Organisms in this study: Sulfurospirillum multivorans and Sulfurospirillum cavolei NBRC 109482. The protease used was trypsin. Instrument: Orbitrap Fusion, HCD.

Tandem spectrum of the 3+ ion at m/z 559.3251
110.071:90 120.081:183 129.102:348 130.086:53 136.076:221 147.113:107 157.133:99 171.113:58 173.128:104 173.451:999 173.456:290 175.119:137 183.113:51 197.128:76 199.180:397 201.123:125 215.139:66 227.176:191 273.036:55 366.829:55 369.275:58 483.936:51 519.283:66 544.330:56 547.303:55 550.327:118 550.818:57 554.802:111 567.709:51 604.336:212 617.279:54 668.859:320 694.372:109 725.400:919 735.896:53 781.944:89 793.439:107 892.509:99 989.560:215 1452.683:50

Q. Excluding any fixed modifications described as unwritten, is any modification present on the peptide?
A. No, nothing to report.

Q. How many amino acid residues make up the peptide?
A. Residues: 15.

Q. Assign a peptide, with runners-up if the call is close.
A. {"LILEVAAHLGDNRVR": 0.99}

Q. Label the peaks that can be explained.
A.
m/z 110.071: H immonium
m/z 175.119: y1
m/z 199.180: a2
m/z 227.176: b2
m/z 483.936: y13+++
m/z 519.283: y9++
m/z 544.330: y4
m/z 554.802: y10++
m/z 604.336: y11++
m/z 668.859: y12++
m/z 725.400: y13++
m/z 781.944: y14++